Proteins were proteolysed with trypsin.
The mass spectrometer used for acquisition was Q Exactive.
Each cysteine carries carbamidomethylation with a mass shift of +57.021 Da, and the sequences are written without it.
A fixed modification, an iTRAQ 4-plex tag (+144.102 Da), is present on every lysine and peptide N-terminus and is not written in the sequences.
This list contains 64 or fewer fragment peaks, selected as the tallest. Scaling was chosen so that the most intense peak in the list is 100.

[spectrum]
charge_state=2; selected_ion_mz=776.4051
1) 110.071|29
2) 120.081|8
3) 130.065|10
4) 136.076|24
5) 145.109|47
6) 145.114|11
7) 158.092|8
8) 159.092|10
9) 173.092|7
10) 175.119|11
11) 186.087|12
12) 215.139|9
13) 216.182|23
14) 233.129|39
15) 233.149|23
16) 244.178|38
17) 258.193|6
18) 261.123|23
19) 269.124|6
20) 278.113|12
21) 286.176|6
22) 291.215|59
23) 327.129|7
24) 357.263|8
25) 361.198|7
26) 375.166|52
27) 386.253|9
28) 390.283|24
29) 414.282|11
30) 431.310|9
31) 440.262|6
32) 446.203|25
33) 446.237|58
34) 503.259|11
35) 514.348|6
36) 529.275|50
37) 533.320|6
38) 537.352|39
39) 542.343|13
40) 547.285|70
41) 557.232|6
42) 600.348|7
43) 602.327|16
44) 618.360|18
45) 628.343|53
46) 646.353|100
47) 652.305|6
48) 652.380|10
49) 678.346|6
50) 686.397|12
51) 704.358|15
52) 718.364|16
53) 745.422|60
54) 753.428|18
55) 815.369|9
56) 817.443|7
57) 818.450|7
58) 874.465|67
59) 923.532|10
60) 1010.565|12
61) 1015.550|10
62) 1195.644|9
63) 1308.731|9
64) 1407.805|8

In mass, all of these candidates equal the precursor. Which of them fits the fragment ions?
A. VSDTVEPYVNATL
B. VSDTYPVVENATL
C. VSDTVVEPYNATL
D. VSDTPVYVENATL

C
A count of matched b and y ions gives 5 for A, 6 for B, 8 for C and 5 for D.

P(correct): 99%
Assigned peaks: 646.353 (b5); 547.285 (b4); 874.465 (b7); 745.422 (b6); 446.237 (b3); 628.343 (b5-H2O); 375.166 (int(PYN)); 529.275 (b4-H2O); 145.109 (cleaved tag); 233.129 (int(PY-CO)); 244.178 (b1); 446.203 (int(PYNA)); 136.076 (imm(Y)); 216.182 (a1); 261.123 (int(PY)); 233.149 (y2); 618.360 (a5); 278.113 (int(YN)); 186.087 (int(NA)); 215.139 (y2-H2O); 158.092 (int(NA-CO)); 173.092 (int(AT)); 286.176 (y3-H2O); 678.346 (y6)